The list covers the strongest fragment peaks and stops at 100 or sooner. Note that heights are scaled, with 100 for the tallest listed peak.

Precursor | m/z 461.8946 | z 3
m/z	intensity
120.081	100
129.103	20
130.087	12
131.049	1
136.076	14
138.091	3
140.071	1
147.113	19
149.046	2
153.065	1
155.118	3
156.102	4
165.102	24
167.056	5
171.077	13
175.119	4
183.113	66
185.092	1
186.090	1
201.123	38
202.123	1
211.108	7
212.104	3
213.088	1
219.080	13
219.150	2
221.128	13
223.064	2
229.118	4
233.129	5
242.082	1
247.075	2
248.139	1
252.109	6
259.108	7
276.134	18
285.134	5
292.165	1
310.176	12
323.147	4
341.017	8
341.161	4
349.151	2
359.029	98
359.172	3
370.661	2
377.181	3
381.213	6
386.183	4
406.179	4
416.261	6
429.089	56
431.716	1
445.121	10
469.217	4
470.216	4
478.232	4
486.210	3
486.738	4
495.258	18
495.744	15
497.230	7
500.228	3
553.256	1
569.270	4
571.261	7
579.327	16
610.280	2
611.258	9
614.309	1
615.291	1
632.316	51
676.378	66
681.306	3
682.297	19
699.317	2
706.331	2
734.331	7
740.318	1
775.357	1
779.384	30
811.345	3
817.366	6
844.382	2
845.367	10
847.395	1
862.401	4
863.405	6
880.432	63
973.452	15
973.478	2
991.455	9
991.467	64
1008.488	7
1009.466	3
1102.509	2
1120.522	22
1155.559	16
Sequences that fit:
* EVFQTFHNAYK - very strong
Modifications: none
Formula: C65H90N16O18
Bond coverage: 9 of 10
Protein: Uncharacterized protein LOC113501406 (LOC113501406, A0A7E5WC74)
Residues: 546-556
Species: Trichoplusia ni
Order taken from the database: E1-V2
Peak identities: y1 at 147.113, y2 at 310.176, y3 at 381.213, y4 at 495.258, y5 at 632.316, y6 at 779.384, y7 at 880.432, y8 at 1008.488, y9 at 1155.559, b2 at 229.118, y1-H2O at 129.103, y1-NH3 at 130.087, y2-H2O at 292.165, y4-NH3 at 478.232, y5-NH3 at 615.291, y7-NH3 at 863.405, y7-H2O 2+ at 431.716, y8-NH3 at 991.467, y8-H2O 2+ at 495.744, b2-H2O at 211.108, b10-H2O 2+ at 610.280, a2 at 201.123, int FQ-CO at 248.139, int HN at 252.109, int FQ at 276.134, int FH at 285.134, int HNA at 323.147, int NAY at 349.151, int FQT-H2O at 359.172, int FQT at 377.181, int TFH at 386.183, int FHNA at 470.216, int HNAY at 486.210, int TFHN at 500.228, immonium F at 120.081, immonium Y at 136.076

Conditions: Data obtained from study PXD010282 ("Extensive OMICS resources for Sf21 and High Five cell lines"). The study's record names Spodoptera frugiperda and Trichoplusia ni. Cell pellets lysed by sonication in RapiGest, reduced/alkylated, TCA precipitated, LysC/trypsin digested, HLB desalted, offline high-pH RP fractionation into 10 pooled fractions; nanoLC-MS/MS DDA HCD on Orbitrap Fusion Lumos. Conditions of this sample: strain: High Five; material: cells; extract: tryptic peptides, high pH reversed-phase prefractionated; method: MaxQuant Andromeda peak list, HCD FTMS. The digest was prepared with trypsin. The peak lists were processed by MaxQuant, which moves fragments of known charge to their 1+ m/z.